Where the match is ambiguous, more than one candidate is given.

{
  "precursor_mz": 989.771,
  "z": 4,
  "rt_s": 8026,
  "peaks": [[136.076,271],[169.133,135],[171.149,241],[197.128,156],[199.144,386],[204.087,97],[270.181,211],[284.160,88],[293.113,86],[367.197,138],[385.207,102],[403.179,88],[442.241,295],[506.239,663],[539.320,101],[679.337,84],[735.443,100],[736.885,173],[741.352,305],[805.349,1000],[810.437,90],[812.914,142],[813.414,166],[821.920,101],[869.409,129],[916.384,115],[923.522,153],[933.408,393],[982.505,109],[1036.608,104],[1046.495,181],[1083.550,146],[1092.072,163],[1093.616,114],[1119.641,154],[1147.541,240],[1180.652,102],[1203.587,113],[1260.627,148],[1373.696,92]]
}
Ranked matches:
- VVAPLKLDQESYETSIPVSTPAGSLLLTIQPSDPM(ox)SR | 90%
Chemical formula: C174H287N43O59S
Calculated mass: 3955.0500 Da
Explained intensity: 81%
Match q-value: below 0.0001
From protein: Cadherin-16 (Cdh16, O88338)
Location: 560-596
Organism: Mus musculus
Observed mass: 3955.055 Da
Residues the ladder does not order: P4-E10, Y12-E13, T14-I16, P17-L25, P31-D33, P34-R37
Ion assignments: 805.349 (y7), 506.239 (y4), 933.408 (y8), 199.144 (b2), 741.352 (y7-CH4SO), 442.241 (y4-CH4SO), 136.076 (imm(Y)), 171.149 (a2), 1147.541 (y10), 270.181 (b3), 1046.495 (y9), 736.885 (b13(2+)), 1092.072 (y21(2+)), 197.128 (PV internal), 1260.627 (y11), 1083.550 (y21-NH3(2+)), 169.133 (PV-CO internal), 869.409 (y8-CH4SO), 916.384 (y8-NH3), 1093.616 (b10), 385.207 (PVST internal), 1180.652 (b11), 821.920 (b15-H2O(2+)), 539.320 (PAGSLL internal), 1373.696 (y12), 284.160 (PVS internal), 403.179 (y7(2+)), 293.113 (YE internal)

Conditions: The sample is from Mus musculus. Sample conditions: genotype: wild type; material: kidney; extract: integral membrane fraction (carbonate-extracted); time: adult. The digesting enzyme was trypsin.